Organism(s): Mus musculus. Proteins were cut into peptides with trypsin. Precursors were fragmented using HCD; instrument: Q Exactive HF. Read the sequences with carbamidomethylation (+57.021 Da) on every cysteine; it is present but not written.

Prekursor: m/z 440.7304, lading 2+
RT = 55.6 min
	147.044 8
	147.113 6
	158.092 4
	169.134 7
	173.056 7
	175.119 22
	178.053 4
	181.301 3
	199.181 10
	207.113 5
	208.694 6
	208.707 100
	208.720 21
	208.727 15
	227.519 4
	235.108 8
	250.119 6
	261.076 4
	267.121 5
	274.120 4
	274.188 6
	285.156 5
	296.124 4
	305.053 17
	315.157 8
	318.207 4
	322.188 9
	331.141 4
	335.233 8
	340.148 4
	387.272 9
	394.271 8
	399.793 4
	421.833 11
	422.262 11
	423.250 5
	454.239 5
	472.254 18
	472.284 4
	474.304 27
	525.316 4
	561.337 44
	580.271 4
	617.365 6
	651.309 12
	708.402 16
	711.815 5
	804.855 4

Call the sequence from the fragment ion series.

The precursor's neutral mass is 879.446 Da, given m/z 440.7304 and charge 2+.

y ladder from the C-terminus, baseline water + proton = 19.018:
y1 175.119: +156.101 = R
y2 274.188: +99.069 = V
y3 387.272: +113.084 = L/I
y4 474.304: +87.032 = S
y5 561.337: +87.033 = S
y6 708.402: +147.065 = F
What remains between the final y ion and the whole peptide (MH+)? 172.05 = possibly D + G

Combined: <gap 172.05>FSSLVR. These steps give only the mass of each gap. L stands for leucine or isoleucine, which have the same mass.

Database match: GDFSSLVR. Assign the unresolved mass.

The gap of 172.05 is GD, calculated 172.048.
The peptide's calculated mass is 879.445 Da.

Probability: 0.99
Ion assignments:
- y1-NH3+, 158.09
- b2+, 173.06
- y1+, 175.12
- y2+, 274.19
- y3+, 387.27
- y4+, 474.30
- y5+, 561.34
- y6+, 708.40